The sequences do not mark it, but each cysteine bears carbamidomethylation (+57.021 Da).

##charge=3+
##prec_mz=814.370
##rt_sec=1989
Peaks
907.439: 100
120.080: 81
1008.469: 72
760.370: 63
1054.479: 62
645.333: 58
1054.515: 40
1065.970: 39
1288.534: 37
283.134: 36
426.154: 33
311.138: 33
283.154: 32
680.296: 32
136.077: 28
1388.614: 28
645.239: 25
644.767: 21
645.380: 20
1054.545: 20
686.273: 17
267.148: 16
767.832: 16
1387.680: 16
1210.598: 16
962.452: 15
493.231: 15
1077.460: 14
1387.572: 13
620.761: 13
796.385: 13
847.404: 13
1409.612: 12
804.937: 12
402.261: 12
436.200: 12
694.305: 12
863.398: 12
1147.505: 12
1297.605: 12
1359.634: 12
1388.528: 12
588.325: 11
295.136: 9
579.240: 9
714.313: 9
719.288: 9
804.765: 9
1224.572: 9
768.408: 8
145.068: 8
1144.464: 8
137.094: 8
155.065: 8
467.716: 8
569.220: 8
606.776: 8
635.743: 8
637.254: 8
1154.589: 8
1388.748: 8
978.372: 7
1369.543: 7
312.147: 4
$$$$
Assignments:
588.325: y4
760.370: y6 +DG
907.439: y7 +F
1054.515: y8 +F
1210.598: y10 +GV
1008.469: y18^2
1065.970: y19^2 +D
1147.505: y20^2 +Y
311.138: b2 +FY
1144.464: b10
1288.534: b12 +SG
644.767: b12^2
1387.572: b13 +V
694.305: b13^2
767.832: b14^2 +F
1077.460: b19^2
120.080: imm(F)
136.077: imm(Y)
Match: FYDPSNHGPESGVFFDGWNLR [firm, 99%]
Modifications: none | Monoisotopic mass: 2440.0873 Da | Cleavages seen: 11 of 20 | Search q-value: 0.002 | Protein: ABC transporter, ATP-binding protein (T265_13344, A0A075A1W2) | Organism: Opisthorchis viverrini | Measured neutral mass: 2440.088 Da

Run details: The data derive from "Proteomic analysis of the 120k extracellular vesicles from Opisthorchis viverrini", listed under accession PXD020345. Source species: Opisthorchis viverrini. The study characterises the proteome of purified 120k extracellular vesicles secreted by adult Opisthorchis viverrini liver flukes. The vesicles were split by sequential extraction into surface peptides released by trypsin shaving, intravesicular cargo proteins and membrane proteins. Cargo and membrane proteins were each run on a gel and cut into five slices. Sample conditions: material: 120k extracellular vesicles from adult worm excretory/secretory products; medium: RPMI 1640 with 1% glucose; fraction: gel slice 1. The protease here was trypsin. Data were collected on TripleTOF 6600.